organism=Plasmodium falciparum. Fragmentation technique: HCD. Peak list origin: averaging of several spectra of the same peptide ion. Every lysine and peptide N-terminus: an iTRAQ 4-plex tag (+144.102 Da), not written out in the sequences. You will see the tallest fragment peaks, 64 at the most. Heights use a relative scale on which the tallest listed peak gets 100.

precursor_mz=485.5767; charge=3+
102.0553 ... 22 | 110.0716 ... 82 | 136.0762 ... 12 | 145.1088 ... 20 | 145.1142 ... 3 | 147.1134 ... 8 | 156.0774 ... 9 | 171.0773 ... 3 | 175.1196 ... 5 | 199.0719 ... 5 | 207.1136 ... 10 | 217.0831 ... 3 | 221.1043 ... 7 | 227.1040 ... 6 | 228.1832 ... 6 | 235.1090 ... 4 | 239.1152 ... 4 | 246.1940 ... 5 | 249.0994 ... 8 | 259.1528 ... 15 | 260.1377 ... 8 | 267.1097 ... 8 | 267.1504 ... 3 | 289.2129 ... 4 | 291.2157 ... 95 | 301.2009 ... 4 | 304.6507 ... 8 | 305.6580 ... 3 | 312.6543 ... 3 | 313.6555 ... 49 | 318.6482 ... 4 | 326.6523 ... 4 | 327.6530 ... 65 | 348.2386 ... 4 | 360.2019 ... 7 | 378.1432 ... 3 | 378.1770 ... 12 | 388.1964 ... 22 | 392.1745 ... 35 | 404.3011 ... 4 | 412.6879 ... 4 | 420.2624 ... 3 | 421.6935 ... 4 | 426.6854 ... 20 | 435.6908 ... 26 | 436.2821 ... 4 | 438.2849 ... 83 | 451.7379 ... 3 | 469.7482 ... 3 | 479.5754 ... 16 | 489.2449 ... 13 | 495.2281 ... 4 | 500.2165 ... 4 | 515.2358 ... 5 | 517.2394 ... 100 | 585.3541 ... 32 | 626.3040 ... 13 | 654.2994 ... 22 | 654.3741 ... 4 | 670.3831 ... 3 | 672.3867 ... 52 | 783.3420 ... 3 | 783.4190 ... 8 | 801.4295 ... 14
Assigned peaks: 291.2157 (y1 +K) | 438.2849 (y2 +F) | 585.3541 (y3 +F) | 672.3867 (y4 +S) | 801.4295 (y5 +E) | 469.7482 (y6(2+) +H) | 259.1528 (b1 +N) | 388.1964 (b2 +E) | 517.2394 (b3 +E) | 654.2994 (b4 +H) | 327.6530 (b4(2+)) | 783.3420 (b5 +E) | 392.1745 (b5(2+)) | 435.6908 (b6(2+) +S) | 654.3741 (y4-18) | 783.4190 (y5-18) | 500.2165 (b3-17) | 318.6482 (b4-18(2+)) | 426.6854 (b6-18(2+)) | 360.2019 (a2) | 489.2449 (a3) | 626.3040 (a4) | 479.5754 (prec-18(3+)) | 199.0719 (internal ES-18) | 207.1136 (internal SF-28) | 217.0831 (internal ES) | 235.1090 (internal SF) | 239.1152 (internal EH-28) | 249.0994 (internal EH-18) | 267.1097 (internal EH) | 102.0553 (Imm-E) | 110.0716 (Imm-H) | 145.1088 (tag ion)
Possible peptides:
- NEEHESFFK | very strong
PTMs: only the fixed ones; Formula: C60[13C]6H95N15[15N]2O20; Monoisotopic mass: 1453.7081 Da; Residues the ladder does not order: none